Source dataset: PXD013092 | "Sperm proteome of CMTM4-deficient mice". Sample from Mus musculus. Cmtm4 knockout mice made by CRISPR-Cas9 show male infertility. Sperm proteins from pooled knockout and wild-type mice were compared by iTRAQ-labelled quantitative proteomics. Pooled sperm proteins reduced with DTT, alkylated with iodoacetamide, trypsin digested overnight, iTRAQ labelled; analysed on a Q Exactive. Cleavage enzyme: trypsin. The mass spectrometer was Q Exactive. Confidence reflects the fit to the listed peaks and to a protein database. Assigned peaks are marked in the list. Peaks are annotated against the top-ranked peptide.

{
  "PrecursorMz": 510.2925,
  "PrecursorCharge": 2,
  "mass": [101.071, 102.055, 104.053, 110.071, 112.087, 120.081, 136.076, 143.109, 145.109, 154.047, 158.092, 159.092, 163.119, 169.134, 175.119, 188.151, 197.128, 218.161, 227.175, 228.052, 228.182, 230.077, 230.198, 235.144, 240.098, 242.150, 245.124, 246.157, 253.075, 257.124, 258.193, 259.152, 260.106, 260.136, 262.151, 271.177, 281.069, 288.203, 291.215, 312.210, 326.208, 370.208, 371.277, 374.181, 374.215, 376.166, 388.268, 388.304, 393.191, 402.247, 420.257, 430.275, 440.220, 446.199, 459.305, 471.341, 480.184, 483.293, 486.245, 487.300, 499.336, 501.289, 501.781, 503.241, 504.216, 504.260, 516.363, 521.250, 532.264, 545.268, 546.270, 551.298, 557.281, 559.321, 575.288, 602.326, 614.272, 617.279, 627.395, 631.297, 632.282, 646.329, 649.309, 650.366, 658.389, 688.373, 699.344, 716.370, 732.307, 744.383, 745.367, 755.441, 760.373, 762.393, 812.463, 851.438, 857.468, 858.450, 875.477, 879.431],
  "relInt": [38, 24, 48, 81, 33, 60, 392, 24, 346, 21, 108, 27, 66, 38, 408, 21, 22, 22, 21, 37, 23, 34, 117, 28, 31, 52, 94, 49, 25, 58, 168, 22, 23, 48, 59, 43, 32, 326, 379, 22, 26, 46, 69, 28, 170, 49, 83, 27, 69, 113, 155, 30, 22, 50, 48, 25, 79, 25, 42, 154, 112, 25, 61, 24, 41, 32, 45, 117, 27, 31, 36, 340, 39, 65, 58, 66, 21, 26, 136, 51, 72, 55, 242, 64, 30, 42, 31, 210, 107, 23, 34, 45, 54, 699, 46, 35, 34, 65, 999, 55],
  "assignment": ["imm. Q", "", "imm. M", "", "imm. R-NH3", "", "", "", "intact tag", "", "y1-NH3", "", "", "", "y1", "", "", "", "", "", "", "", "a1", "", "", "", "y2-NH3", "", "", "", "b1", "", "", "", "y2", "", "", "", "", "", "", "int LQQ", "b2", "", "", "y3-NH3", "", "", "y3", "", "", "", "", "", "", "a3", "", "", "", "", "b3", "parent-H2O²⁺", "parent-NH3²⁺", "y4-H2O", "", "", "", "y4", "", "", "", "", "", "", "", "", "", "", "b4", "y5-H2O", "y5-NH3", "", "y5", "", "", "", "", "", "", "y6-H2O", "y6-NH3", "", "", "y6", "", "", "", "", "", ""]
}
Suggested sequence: (itraq4)-LLQQMSR (0.99)
Modifications: an iTRAQ 4-plex tag on the N-terminus
Theoretical neutral mass: 1018.5715 Da
Mass error: -1.1 ppm
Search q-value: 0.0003
From protein: Beta-1,4-galactosyltransferase 4 (B4galt4, Q9JJ04)
Residues: 304-310
Taxon: Mus musculus
Observed mass: 1018.570 Da
Order taken from the database: none